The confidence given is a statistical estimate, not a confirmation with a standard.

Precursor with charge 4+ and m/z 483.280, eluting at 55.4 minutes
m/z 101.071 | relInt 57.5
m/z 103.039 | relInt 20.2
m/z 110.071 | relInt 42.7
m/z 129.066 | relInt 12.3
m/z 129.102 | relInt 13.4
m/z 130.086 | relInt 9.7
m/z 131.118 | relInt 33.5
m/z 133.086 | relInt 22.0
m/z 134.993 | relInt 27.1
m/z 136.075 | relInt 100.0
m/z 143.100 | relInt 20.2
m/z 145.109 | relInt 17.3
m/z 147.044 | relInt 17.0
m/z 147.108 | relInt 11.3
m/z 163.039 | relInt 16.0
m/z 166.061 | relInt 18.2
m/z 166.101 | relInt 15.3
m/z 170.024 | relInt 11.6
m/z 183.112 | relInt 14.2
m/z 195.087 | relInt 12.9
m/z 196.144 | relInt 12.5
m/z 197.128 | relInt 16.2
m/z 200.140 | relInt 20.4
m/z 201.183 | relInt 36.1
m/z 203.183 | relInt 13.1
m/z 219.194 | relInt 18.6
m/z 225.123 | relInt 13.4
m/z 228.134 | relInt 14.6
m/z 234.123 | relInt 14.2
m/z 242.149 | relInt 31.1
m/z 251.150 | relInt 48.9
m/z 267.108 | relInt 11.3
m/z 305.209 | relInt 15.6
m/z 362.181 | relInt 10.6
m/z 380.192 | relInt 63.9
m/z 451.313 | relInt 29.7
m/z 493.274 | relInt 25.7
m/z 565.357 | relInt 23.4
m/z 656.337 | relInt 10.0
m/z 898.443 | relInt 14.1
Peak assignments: 451.31 [y1 +K(itraq8)], 565.36 [y2 +N], 251.15 [b2 +IH], 380.19 [b3 +E], 493.27 [b4 +L], 656.34 [b5 +Y], 898.44 [b7 +QN], 362.18 [b3-H2O], 101.07 [imm(Q)], 110.07 [imm(H)], 136.08 [imm(Y)], 305.21 [whole tag]
Sequence: IHELYQNILQLNK(itraq8)
Reliability: 99%
Mods: an iTRAQ 8-plex tag on K13 | Bond coverage: 7 of 12 | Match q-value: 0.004 | Protein: Accessory gland protein Acp36DE (Acp36DE, Q9V3R1) | Protein positions: 585-597 | Residues the ladder does not order: I1-H2, Q6-N7, I8-L11

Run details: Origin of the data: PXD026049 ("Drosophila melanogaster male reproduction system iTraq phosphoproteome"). The biological material was derived from Drosophila melanogaster. The study asks how Wolbachia (wMel) infection changes the phosphoproteome of the male reproductive system of Drosophila melanogaster, in relation to spermatogenesis. Male reproductive systems from Wolbachia-infected flies and uninfected (Wolbachia-free) flies were compared in three biological replicates each using iTRAQ labelling and phosphopeptide enrichment. Recorded for this sample: material: male reproductive system (testis, accessory gland, ejaculatory duct, ejaculatory bulb); extract: TiO2 phosphopeptide enrichment; mixed conditions: Wolbachia wMel-infected and uninfected males, 3 replicates each. Digestion protease: trypsin. Run on Q Exactive HF, fragmented with HCD.